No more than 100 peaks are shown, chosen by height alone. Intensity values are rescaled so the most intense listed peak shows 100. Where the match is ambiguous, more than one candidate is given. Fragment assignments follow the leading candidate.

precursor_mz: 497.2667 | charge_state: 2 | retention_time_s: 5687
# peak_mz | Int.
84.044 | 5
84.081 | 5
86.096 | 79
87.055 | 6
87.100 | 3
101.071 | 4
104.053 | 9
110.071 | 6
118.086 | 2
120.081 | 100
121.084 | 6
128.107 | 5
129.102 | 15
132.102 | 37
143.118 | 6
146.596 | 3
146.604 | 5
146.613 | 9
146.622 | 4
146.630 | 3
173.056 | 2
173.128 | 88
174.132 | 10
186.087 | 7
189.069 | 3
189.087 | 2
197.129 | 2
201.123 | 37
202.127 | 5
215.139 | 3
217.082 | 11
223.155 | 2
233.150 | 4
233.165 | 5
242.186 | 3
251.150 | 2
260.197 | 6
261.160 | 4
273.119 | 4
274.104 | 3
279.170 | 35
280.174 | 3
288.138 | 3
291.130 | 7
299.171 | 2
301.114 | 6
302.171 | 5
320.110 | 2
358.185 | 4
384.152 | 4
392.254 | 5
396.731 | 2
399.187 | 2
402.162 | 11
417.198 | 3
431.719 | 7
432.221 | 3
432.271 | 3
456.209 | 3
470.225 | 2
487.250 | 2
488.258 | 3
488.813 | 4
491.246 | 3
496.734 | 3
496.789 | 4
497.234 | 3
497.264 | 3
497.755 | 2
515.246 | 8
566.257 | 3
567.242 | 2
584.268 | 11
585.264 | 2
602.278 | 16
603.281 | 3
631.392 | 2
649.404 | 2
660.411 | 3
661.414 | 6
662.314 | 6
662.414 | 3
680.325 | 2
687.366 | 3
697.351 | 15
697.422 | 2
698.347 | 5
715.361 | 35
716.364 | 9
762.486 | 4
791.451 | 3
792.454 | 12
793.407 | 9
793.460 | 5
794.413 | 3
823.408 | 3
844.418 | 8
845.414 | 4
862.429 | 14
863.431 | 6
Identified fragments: 132.10 (y1), 279.17 (y2), 392.25 (y3), 793.41 (y7), 201.12 (b2), 302.17 (b3), 417.20 (b4), 602.28 (b6), 715.36 (b7), 862.43 (b8), 261.16 (y2-H2O), 399.19 (b4-H2O), 456.21 (b5-H2O), 584.27 (b6-H2O), 697.35 (b7-H2O), 844.42 (b8-H2O), 173.13 (a2), 687.37 (a7), 488.26 (p-H2O++), 497.26 (p++), 173.06 (internal DG), 186.09 (internal GQ), 189.09 (internal TD-CO), 197.13 (internal IT-H2O), 215.14 (internal IT), 217.08 (internal TD), 274.10 (internal TDG), 299.17 (internal GQI), 301.11 (internal DGQ), 402.16 (internal TDGQ), 84.04 (Q-NH3 immonium), 86.10 (L/I immonium), 101.07 (Q immonium), 120.08 (F immonium), 87.10 (L/I immonium isotope), 121.08 (F immonium isotope), 174.13 (a2 isotope), 202.13 (b2 isotope), 280.17 (y2 isotope), 603.28 (b6 isotope), 716.36 (b7 isotope), 794.41 (y7 isotope), 845.41 (b8-H2O isotope), 863.43 (b8 isotope)
Proposed peptide: SITDGQIFL, almost certain
Chemical formula: C45H72N10O15
Monoisotopic mass: 992.5179 Da
Error: +1.0 ppm
Share of listed intensity explained: 72%
Protein's organism: Homo sapiens
Residues whose order the peaks leave open: S1-I2, G5-Q6

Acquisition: The material is from Homo sapiens. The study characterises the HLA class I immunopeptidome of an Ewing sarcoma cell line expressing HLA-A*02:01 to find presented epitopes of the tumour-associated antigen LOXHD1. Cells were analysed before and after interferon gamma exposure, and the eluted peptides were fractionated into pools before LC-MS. Sample conditions: run type: fraction series; strain: SK-N-MC expressing HLA-A*02:01; material: cells; health: Ewing sarcoma; treatment: interferon gamma; dose: 100 IU/mL; time: 24 h; extract: HLA class I peptides (bb7.2 immunoprecipitation); fraction: 7. These peptides were analyzed without prior protease digestion. Mass spectrometer Orbitrap Fusion, fragmentation HCD.